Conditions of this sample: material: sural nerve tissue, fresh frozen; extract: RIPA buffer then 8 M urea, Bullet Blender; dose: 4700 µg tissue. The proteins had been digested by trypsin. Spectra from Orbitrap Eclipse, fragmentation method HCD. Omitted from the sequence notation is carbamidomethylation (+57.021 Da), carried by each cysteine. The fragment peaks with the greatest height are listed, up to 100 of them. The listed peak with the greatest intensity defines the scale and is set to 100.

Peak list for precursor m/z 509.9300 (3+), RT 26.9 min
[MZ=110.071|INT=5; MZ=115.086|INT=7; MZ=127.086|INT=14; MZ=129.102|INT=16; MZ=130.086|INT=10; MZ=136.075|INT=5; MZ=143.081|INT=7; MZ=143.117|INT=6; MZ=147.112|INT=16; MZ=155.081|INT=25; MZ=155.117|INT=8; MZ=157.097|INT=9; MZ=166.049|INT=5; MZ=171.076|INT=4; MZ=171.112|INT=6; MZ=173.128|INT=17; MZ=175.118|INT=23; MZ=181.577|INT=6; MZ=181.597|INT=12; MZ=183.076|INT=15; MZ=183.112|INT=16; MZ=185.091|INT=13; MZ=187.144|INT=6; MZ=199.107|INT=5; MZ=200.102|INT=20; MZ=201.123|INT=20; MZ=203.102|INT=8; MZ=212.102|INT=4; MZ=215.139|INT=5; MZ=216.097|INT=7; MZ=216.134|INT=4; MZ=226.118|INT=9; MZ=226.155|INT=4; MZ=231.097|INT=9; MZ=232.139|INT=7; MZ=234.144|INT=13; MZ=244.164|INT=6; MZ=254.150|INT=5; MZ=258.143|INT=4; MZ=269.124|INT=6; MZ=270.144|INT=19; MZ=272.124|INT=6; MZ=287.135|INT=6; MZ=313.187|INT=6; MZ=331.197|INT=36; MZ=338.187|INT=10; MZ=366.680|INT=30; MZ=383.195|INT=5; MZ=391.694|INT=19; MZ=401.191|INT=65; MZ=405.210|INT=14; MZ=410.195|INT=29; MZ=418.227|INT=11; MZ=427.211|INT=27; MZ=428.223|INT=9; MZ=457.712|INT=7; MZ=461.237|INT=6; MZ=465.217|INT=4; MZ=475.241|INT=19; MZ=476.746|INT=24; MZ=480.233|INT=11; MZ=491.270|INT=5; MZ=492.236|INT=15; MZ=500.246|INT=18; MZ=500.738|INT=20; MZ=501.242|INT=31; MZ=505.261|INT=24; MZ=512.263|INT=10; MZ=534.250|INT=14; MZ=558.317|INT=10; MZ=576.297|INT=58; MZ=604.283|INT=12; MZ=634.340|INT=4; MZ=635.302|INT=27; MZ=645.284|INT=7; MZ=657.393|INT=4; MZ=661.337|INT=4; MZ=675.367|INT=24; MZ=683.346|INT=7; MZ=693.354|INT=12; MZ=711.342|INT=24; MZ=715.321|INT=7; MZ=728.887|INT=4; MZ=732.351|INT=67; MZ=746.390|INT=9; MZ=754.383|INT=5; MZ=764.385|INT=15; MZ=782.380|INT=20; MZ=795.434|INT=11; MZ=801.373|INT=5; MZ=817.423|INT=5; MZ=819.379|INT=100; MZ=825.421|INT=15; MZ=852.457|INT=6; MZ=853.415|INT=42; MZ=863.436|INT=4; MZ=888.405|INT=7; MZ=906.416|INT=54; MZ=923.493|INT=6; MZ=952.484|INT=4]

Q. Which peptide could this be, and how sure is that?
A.
1. AAERPGEAAVASSPSK (99%)

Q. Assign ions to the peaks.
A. 147.112 [y1 +K], 234.144 [y2 +S], 331.197 [y3 +P], 418.227 [y4 +S], 505.261 [y5 +S], 576.297 [y6 +A], 675.367 [y7 +V], 338.187 [y7++], 693.354 [y14++], 143.081 [b2 +AA], 272.124 [b3 +E], 428.223 [b4 +R], 711.342 [b7 +PGE], 782.380 [b8 +A], 391.694 [b8++], 853.415 [b9 +A], 427.211 [b9++], 952.484 [b10 +V], 476.746 [b10++], 512.263 [b11++ +A], 129.102 [y1-H2O], 130.086 [y1-NH3], 216.134 [y2-H2O], 313.187 [y3-H2O], 157.097 [y3-H2O++], 115.086 [a2], 683.346 [a7], 754.383 [a8], 825.421 [a9], 764.385 [prec++], 258.143 [internal VAS]

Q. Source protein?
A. Myristoylated alanine-rich C-kinase substrate (MARCKS, P29966), residues 15 to 30.

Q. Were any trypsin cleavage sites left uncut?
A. No missed cleavages.

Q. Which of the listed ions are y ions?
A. y1, y2, y3, y4, y5, y6, y7 and y14.